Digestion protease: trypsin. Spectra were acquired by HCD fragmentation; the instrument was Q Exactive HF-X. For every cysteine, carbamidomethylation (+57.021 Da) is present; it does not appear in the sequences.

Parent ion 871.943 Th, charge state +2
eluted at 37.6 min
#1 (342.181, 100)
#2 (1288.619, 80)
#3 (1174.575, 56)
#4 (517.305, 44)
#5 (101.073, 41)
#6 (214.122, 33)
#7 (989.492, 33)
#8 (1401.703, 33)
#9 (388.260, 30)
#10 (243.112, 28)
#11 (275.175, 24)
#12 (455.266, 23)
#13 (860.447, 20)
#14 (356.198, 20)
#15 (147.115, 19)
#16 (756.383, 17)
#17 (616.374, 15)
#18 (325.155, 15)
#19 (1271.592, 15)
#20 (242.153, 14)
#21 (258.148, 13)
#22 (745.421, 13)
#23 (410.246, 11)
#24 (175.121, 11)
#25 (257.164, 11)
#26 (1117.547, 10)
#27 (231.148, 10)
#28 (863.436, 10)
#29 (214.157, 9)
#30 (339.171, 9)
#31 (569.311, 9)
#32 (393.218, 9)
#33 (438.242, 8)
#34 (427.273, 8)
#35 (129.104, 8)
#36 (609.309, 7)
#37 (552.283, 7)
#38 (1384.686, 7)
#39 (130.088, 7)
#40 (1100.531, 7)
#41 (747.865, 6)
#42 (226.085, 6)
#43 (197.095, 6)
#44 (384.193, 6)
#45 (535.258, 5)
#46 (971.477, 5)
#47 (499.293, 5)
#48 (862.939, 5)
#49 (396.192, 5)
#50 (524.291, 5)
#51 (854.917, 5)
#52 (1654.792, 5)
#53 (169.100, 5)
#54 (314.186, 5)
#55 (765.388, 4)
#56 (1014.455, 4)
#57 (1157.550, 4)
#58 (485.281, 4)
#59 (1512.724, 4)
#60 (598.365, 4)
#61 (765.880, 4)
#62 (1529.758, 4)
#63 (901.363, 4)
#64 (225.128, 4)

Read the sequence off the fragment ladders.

From precursor m/z 871.943 and charge 2+, the neutral mass comes to 1741.871 Da.

y-ion series, C-terminus onward, starting at 19.018 (water plus a proton):
y1 147.115: +128.097 = K
y2 275.175: +128.060 = Q
y3 388.260: +113.085 = L/I
y4 517.305: +129.045 = E
y5 616.374: +99.069 = V
y6 745.421: +129.047 = E
y7 860.447: +115.026 = D
y8 989.492: +129.045 = E
y9 1117.547: +128.055 = Q
y10 1174.575: +57.028 = G
y11 1288.619: +114.044 = N
y12 1401.703: +113.084 = L/I
y13 1529.758: +128.055 = Q
MH+ minus the last y ion: 213.12 = tentatively G + R, or N + V, order unknown

b ladder, read from the N-terminal end, beginning with a proton (1.007):
b2 214.122: +213.115 = tentatively G + R, or N + V, order unknown
b3 342.181: +128.059 = Q
b4 455.266: +113.085 = L/I
b5 569.311: +114.045 = N

Together the steps give [gap 213.115]QLNGQEDEVELQK, with each open stretch written as its mass. I and L are not distinguished.

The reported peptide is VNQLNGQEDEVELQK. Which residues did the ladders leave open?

- VN: calculated 213.111, observed 213.115
Peptide mass: 1741.848 Da (calculated).

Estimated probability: 0.99
Annotated peaks: 342.181 b3, 1288.619 y11, 1174.575 y10, 517.305 y4, 101.073 immonium Q, 214.122 b2, 989.492 y8, 1401.703 y12, 388.260 y3, 243.112 int(NQ), 275.175 y2, 455.266 b4, 860.447 y7, 356.198 int(NQL), 147.115 y1, 756.383 y13-H2O++, 616.374 y5, 325.155 b3-NH3, 1271.592 y11-NH3, 242.153 int(QL), 258.148 y2-NH3, 745.421 y6, 257.164 y2-H2O, 1117.547 y9, 863.436 parent-NH3++, 214.157 int(QL-CO), 569.311 b5, 438.242 b4-NH3, 427.273 a4, 129.104 y1-H2O, 609.309 b6-NH3, 552.283 b5-NH3, 1384.686 y12-NH3, 130.088 y1-NH3, 1100.531 y9-NH3, 197.095 b2-NH3, 971.477 y8-H2O, 499.293 y4-H2O, 862.939 parent-H2O++, 314.186 a3, 765.388 y13++, 1157.550 y10-NH3, 598.365 y5-H2O, 1529.758 y13